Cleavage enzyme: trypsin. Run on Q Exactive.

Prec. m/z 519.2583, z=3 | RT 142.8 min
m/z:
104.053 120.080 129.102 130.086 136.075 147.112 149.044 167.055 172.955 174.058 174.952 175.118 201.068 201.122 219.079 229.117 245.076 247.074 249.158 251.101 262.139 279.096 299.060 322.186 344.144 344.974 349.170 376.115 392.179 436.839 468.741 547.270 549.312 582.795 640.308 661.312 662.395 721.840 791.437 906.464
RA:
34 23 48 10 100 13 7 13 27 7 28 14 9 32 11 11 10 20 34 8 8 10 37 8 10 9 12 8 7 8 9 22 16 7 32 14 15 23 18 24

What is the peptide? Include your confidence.
LYDLDFKNPTSDK
Reliability: high, 99%

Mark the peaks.
m/z 147.112: y1
m/z 262.139: y2
m/z 349.170: y3
m/z 547.270: y5
m/z 661.312: y6
m/z 468.741: y8^2
m/z 582.795: y10^2
m/z 640.308: y11^2
m/z 721.840: y12^2
m/z 392.179: b3
m/z 129.102: y1-H2O
m/z 130.086: y1-NH3
m/z 249.158: a2
m/z 201.122: internal-DL-CO
m/z 229.117: internal-DL
m/z 251.101: internal-YD-CO
m/z 279.096: internal-YD
m/z 344.144: internal-DLD
m/z 120.080: immonium F
m/z 136.075: immonium Y
Apparently also in the isolation window: MDELNLFR, 2+, precursor 519.26. Ions: y1 175.118, b2 247.074, y2 322.186, b3 376.115, y4 549.312, y5 662.395, y6 791.437, y7 906.464